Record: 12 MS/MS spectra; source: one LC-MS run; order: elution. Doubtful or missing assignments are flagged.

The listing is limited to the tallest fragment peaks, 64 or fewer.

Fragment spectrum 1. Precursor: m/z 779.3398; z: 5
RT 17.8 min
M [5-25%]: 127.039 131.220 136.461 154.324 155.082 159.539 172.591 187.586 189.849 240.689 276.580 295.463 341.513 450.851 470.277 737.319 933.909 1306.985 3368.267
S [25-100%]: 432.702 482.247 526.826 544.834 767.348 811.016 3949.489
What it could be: unassigned
Measured neutral mass: 3891.663 Da

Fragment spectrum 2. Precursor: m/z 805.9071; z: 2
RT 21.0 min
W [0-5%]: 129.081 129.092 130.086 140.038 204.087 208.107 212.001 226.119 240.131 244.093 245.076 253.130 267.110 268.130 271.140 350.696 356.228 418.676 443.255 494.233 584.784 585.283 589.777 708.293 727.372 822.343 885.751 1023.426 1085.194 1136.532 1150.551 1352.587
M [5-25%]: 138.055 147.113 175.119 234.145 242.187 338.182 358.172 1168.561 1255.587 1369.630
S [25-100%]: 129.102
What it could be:
- LKNSPSQEHENISK (prob. 0.90)
Calculated mass: 1609.8060 Da
Bonds covered: 7 of 13
Measured neutral mass: 1609.800 Da
Marked peaks: y1-18 at 129.102, y2 at 234.145, y10 at 1168.561, b2 at 242.187, y11 at 1255.587, y1 at 147.113, y12 at 1369.630, y6 at 727.372, int PSQEHE at 708.293, b3 at 356.228, y10^2+ 13C at 585.283, b10 at 1150.551, y1-17 at 130.086, int HENI at 494.233, y10^2+ at 584.784

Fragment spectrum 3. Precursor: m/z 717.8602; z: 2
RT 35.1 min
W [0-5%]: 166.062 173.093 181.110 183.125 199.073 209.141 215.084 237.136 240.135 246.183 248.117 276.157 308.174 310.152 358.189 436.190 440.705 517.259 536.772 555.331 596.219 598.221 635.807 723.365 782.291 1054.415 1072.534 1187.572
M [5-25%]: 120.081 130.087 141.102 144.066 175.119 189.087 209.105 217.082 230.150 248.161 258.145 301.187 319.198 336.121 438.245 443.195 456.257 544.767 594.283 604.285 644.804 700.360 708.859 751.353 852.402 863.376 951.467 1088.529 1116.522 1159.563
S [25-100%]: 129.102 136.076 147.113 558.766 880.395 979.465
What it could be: unassigned
Measured neutral mass: 1433.706 Da

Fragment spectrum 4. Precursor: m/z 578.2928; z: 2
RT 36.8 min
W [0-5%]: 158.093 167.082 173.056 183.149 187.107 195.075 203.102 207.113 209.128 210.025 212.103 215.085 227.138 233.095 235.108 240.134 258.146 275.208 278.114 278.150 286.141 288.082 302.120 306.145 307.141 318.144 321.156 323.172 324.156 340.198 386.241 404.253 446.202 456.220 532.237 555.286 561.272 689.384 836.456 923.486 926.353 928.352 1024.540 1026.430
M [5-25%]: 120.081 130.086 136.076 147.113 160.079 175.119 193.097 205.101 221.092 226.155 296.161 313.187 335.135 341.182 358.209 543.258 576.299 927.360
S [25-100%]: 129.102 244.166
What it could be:
- MTSFLGDEKK (prob. 0.99)
Calculated mass: 1154.5642 Da
Bonds covered: 8 of 9
Measured neutral mass: 1154.571 Da
Marked peaks: y1-18 at 129.102, y1 at 147.113, imm. F at 120.081, y1-17 at 130.086, a2 at 205.101, y5 at 576.299, y2 at 275.208, y6 at 689.384, y8 at 923.486, b2 at 233.095, b2-18 at 215.085, y3-18 at 386.241, y3 at 404.253, b3-18 at 302.120, y7 at 836.456, y9 at 1024.540

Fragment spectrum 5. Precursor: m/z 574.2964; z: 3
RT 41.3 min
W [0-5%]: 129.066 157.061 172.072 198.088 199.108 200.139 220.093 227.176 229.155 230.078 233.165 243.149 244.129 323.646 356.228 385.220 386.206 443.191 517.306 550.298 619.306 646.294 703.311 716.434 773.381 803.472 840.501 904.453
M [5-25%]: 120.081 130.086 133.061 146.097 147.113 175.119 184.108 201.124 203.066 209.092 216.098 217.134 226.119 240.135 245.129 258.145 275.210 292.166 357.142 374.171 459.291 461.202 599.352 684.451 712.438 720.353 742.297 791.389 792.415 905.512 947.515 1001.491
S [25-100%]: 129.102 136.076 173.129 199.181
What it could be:
- LISDYKPSGDQGEAIK (prob. 0.80)
- none of these (prob. 0.20)
Measured neutral mass: 1719.867 Da
Marked peaks: y1-18 at 129.102, a2 at 199.181, imm. Y at 136.076, y1 at 147.113, y10 at 1001.491, y1-17 at 130.086, b2 at 227.176, y5 at 517.306
Probably co-isolated: SLGSSSAVNVVK/2 at m/z 574.32, with b2 at 201.124, b3 at 258.145, y4 at 459.291, y7 at 716.434, y10 at 947.515

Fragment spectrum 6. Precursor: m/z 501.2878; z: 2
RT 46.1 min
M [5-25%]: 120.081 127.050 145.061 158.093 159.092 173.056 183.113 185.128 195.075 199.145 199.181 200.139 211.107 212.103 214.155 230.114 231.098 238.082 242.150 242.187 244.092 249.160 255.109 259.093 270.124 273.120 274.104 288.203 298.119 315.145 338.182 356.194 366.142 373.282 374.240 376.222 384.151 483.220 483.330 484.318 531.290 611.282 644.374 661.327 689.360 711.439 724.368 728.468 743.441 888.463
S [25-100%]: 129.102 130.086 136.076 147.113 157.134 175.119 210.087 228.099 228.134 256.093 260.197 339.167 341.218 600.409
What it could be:
- DGTQVQILK (prob. 0.95)
Calculated mass: 1000.5553 Da
Bonds covered: 6 of 8
Measured neutral mass: 1000.561 Da
Marked peaks: y1 at 147.113, y1-18 at 129.102, y1-17 at 130.086, y2 at 260.197, y5 at 600.409, b3-18 at 256.093, int VQI at 341.218, y3 at 373.282, b2 at 173.056, int QVQ at 356.194, a2 at 145.061, y4-17 at 484.318, y6-17 at 711.439, y6 at 728.468, b4-18 at 384.151, b7-18 at 724.368, b6-18 at 611.282, b5-18 at 483.220, b3 at 274.104, y2-18 at 242.187, y4-18 at 483.330

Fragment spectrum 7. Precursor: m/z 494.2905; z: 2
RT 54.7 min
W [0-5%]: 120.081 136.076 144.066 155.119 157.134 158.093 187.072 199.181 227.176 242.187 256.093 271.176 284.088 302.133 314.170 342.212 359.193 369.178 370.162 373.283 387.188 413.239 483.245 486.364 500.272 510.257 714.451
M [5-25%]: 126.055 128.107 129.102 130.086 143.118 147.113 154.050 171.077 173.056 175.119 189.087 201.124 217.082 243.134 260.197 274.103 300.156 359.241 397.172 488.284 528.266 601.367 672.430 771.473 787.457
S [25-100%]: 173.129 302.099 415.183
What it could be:
- TVDGELILK (prob. 0.95)
Calculated mass: 986.5648 Da
Bonds covered: 6 of 8
Measured neutral mass: 986.566 Da
Marked peaks: a2 at 173.129, int DGE at 302.099, int DGEL at 415.183, y1-18 at 129.102, y2 at 260.197, y7 at 787.457, y1 at 147.113, b2 at 201.124, int GEL at 300.156, y1-17 at 130.086, y6 at 672.430, y3 at 373.283, int GELI at 413.239, y4 at 486.364, y2-18 at 242.187, int DGE-18 at 284.088

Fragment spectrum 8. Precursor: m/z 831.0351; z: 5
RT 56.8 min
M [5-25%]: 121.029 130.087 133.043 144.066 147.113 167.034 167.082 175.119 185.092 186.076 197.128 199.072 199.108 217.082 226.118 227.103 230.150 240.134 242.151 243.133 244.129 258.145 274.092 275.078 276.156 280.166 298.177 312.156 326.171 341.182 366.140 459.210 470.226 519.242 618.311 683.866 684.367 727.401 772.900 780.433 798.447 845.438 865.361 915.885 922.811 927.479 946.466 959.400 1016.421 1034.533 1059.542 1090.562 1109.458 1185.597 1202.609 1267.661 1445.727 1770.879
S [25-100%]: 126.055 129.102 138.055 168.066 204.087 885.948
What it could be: none found
Measured neutral mass: 4150.139 Da

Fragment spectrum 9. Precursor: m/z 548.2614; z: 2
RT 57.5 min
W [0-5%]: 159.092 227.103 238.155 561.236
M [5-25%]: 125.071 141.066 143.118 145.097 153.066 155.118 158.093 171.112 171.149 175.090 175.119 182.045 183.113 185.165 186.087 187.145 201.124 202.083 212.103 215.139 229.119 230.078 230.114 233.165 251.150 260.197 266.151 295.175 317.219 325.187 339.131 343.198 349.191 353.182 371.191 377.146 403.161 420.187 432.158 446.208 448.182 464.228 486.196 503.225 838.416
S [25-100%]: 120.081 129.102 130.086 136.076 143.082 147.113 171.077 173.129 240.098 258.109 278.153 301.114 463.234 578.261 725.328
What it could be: unassigned
Measured neutral mass: 1094.508 Da

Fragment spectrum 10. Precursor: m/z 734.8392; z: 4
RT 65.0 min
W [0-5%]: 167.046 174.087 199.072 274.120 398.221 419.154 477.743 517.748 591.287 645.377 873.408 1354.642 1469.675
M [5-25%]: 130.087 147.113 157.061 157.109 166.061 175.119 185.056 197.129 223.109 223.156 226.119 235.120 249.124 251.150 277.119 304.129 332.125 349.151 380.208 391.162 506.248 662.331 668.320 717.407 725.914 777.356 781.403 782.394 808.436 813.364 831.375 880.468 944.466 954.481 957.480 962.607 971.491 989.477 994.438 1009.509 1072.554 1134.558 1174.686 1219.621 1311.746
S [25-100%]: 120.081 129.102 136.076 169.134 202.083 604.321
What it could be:
- SNFSGSYTDPHINEADKEYLGAAFM(ox)R (prob. 0.90)
Calculated mass: 2935.3083 Da
Bonds covered: 8 of 25
Measured neutral mass: 2935.328 Da
Marked peaks: imm. Y at 136.076, imm. F at 120.081, b2 at 202.083, y6-64 at 604.321, y6 at 668.320, y1 at 175.119, y8-64 at 880.468, y7-64 at 717.407, y13^3+ at 506.248, y17-64^2+ at 957.480, b2-17 at 185.056, b3 at 349.151, y9-64 at 1009.509, y1-18 at 157.109, y7 at 781.403, y8 at 944.466, y17^2+ at 989.477, int PHINEA at 662.331, b3-17 at 332.125, a2 at 174.087, b4-17 at 419.154, int PHINE at 591.287
Probably co-isolated: RHPDYSVVLLLR/2 at m/z 734.43, with b8 at 954.481, y8 at 962.607, y10 at 1174.686, y11 at 1311.746

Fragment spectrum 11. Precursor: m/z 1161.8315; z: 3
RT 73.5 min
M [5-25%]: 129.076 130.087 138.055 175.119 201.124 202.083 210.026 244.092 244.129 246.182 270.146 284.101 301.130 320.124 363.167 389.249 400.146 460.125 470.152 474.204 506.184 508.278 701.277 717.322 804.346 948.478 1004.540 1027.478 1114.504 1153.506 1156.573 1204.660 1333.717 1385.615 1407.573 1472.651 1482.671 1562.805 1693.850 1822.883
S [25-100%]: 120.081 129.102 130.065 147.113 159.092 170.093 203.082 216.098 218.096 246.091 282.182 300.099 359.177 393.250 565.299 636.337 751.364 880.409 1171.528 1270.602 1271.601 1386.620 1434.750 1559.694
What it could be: unknown
Measured neutral mass: 3482.473 Da

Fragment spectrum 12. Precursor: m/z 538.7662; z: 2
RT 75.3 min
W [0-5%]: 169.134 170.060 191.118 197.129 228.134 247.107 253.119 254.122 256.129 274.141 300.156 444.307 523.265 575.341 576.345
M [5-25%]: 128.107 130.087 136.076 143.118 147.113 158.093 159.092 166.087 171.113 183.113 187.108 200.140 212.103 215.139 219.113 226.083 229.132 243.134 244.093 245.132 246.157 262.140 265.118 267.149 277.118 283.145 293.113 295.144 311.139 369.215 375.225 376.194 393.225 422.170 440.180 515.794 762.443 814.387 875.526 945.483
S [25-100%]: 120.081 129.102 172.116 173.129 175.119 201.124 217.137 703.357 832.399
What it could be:
- MLEYFFAR (prob. 0.95)
Calculated mass: 1075.5161 Da
Bonds covered: 6 of 7
Measured neutral mass: 1075.518 Da
Marked peaks: a2 at 217.137, imm. F at 120.081, y1 at 175.119, y6 at 832.399, y5 at 703.357, imm. Y at 136.076, b2 at 245.132, int EY at 293.113, y7 at 945.483, int LE at 243.134, y3 at 393.225, int EY-28 at 265.118, y3-17 at 376.194, y1-17 at 158.093, int YF-28 at 283.145, int LE-28 at 215.139, int YF at 311.139, y2-17 at 229.132, y4-17^2+ at 262.140, int FF-28 at 267.149, int FA at 219.113, y2 at 246.157, y6-18 at 814.387, int FF at 295.144, int EYF at 440.180, int EYF-18 at 422.170, int FA-28 at 191.118, y4-17 at 523.265

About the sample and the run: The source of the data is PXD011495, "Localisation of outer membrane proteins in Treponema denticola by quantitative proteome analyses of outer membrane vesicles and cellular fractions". In terms of species, the sample is from Treponema denticola ATCC 35405. SDS-PAGE for 6 min, in-gel trypsin digestion, Orbitrap (Q Exactive) LC-MS/MS, label-free quantification with MaxQuant. Sample conditions: strain: ATCC 35405. The proteins had been digested by trypsin. Instrument: Q Exactive; fragmentation: HCD.